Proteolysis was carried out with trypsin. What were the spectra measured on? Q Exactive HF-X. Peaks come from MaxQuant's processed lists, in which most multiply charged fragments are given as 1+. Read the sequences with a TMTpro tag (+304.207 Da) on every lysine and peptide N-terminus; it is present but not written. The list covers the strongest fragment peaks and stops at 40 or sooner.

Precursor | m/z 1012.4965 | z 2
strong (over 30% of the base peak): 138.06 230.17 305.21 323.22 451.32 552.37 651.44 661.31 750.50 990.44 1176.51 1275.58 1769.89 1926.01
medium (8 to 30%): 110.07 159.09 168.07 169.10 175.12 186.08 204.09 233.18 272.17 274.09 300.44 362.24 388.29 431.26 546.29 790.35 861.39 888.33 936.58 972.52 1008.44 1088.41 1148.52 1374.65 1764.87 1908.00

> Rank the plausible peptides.
GS[+79.9663]DDEAEWVVTK
Confidence: 99%

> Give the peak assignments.
159.09  imm. W
305.21  cleaved tag
362.24  b1
431.26  b2-H3PO4
451.32  y1
546.29  b3-H3PO4
552.37  y2
651.44  y3
661.31  b4-H3PO4
750.50  y4
790.35  b5-H3PO4
861.39  b6-H3PO4
888.33  b5
936.58  y5
990.44  b7-H3PO4
1088.41  b7
1176.51  b8-H3PO4
1275.58  b9-H3PO4
1374.65  b10-H3PO4

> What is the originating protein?
EH domain-containing protein 2 (EHD2, Q9NZN4), residues 437 to 448.

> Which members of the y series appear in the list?
y1, y2, y3, y4 and y5.

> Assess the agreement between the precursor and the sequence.
Theoretical m/z 1012.4971; mass error -0.6 ppm.